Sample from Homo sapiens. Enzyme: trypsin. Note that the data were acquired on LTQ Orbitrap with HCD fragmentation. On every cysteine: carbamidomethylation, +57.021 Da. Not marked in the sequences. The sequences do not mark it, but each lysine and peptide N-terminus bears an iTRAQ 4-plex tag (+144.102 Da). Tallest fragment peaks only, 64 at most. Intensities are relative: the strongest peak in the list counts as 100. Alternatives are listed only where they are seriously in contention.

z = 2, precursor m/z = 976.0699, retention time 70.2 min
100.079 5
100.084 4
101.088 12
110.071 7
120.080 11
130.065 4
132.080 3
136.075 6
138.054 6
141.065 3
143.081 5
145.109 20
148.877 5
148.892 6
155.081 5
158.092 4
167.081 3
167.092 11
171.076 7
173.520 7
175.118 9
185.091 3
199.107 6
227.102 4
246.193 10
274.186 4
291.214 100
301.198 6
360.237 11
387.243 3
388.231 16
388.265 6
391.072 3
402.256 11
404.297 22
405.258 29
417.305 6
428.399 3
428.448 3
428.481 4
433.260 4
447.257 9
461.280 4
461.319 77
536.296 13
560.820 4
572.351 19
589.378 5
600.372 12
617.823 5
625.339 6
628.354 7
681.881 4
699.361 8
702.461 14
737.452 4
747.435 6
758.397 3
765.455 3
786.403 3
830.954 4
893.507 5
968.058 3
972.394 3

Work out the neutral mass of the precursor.
Using (m/z − 1.00728) × 2, the mass is 1950.125 Da.

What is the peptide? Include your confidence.
* KGGSFQLNELQGLK	0.99

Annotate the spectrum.
291.214 y1, 461.319 y3, 404.297 y2, 145.109 whole tag, 572.351 y4-17, 702.461 y5, 600.372 b4-18, 120.080 imm. F, 417.305 b1, 625.339 b9^2+, 747.435 b5-18, 589.378 y4, 893.507 b6, 560.820 b8^2+, 274.186 y1-17, 737.452 a5, 681.881 b10^2+, 765.455 b5

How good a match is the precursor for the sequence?
By calculation the m/z is 976.0705, which means an error of -0.6 ppm.

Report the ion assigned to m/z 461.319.
You are looking at y3 at m/z 461.319, which corresponds to the last 3 residues (GLK), charge 1+.

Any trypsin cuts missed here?
1 (after K1).